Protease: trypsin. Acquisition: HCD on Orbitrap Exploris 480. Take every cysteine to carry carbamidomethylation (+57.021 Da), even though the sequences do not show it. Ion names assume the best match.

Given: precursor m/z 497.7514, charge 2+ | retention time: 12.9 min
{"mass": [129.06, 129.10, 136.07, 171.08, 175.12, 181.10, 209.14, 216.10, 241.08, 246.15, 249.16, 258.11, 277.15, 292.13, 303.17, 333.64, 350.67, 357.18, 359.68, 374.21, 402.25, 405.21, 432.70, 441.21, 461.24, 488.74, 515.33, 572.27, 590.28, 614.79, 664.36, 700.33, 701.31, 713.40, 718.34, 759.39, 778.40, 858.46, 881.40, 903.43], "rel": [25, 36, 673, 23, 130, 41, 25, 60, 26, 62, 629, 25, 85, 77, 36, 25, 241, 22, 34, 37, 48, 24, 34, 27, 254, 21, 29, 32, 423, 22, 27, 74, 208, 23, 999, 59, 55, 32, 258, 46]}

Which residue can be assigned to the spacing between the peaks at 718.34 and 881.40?
The match is tyrosine (Y): gap 163.06, residue mass 163.06.

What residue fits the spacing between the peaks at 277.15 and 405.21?
The difference is 128.06, which corresponds to glutamine (Q), residue mass 128.06.

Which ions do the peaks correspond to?
mz,ion
175.12,y1 +R
246.15,y2 +A
374.21,y3 +Q
461.24,y4 +S
590.28,y5 +E
718.34,y6 +Q
359.68,y6^2
881.40,y7 +Y
441.21,y7^2
277.15,b2 +LY
405.21,b3 +Q
357.18,y3-17
572.27,y5-18
700.33,y6-18
701.31,y6-17
350.67,y6-18^2
432.70,y7-17^2
249.16,a2
488.74,precursor-18^2
216.10,int(SQ)
258.11,int(QE)
292.13,int(YQ)
136.07,imm. Y

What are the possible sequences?
LYQESQAR, 99%

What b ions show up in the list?
b2 and b3.